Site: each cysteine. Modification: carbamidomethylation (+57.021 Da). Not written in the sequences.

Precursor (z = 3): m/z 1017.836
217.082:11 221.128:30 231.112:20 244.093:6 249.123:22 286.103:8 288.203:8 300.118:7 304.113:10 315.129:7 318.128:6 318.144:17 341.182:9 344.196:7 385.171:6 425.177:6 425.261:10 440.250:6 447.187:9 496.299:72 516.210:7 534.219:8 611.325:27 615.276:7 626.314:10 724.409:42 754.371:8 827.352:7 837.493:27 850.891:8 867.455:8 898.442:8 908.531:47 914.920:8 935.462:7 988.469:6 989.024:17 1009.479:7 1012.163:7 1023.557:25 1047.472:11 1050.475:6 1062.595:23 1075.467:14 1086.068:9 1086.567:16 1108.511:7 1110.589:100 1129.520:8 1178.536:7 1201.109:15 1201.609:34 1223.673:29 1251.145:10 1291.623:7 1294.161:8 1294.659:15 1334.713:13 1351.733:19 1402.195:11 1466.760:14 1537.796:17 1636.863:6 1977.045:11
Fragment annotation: y2 at 288.203 | y3 at 425.261 | y4 at 496.299 | y5 at 611.325 | y6 at 724.409 | y7 at 837.493 | y8 at 908.531 | y9 at 1023.557 | y10 at 1110.589 | y11 at 1223.673 | y12 at 1351.733 | y13 at 1466.760 | y14 at 1537.796 | y15 at 1636.863 | y18 at 1977.045 | y18^2 at 989.024 | y20^2 at 1086.068 | y22^2 at 1201.109 | y24^2 at 1294.161 | y26^2 at 1402.195 | b2 at 249.123 | b10 at 1075.467 | b16^2 at 850.891 | b17^2 at 914.920 | y12-NH3 at 1334.713 | b2-H2O at 231.112 | b3-H2O at 318.144 | b4-H2O at 447.187 | b5-H2O at 534.219 | a2 at 221.128 | a10 at 1047.472 | parent-NH3^3 at 1012.163 | int SE at 217.082 | int DQ at 244.093 | int SES-H2O at 286.103 | int TSE-H2O at 300.118 | int SES at 304.113 | int ADQ at 315.129 | int TSE at 318.128 | int PDK at 341.182 | int TEGH at 425.177 | int PDKV at 440.250 | int PDKVAD at 626.314 | y20^2 13C at 1086.567 | y22^2 13C at 1201.609 | y24^2 13C at 1294.659
First choice: FTSESVTEGHPDKVADQISDAILDAHLR
Est. probability: 0.99
Alternative assignments: none
PTMs: none
Calculated mass: 3050.4945 Da
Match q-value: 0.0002
From protein: S-adenosylmethionine synthase (metK, B5Y952)
Protein's organism: Coprothermobacter proteolyticus

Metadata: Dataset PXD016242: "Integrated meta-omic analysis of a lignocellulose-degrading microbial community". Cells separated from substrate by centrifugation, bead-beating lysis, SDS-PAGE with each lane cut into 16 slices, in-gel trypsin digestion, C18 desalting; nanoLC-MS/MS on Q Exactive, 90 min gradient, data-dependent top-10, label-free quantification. Conditions of this sample: organism: SEM1b microbial consortium (Ruminiclostridium thermocellum, Coprothermobacter proteolyticus, Methanothermobacter thermautotrophicus and others); material: cells from culture; medium: spruce cellulose medium; time: 13 h. Proteins were proteolysed with trypsin. Fragment spectra were generated by HCD and measured on Q Exactive.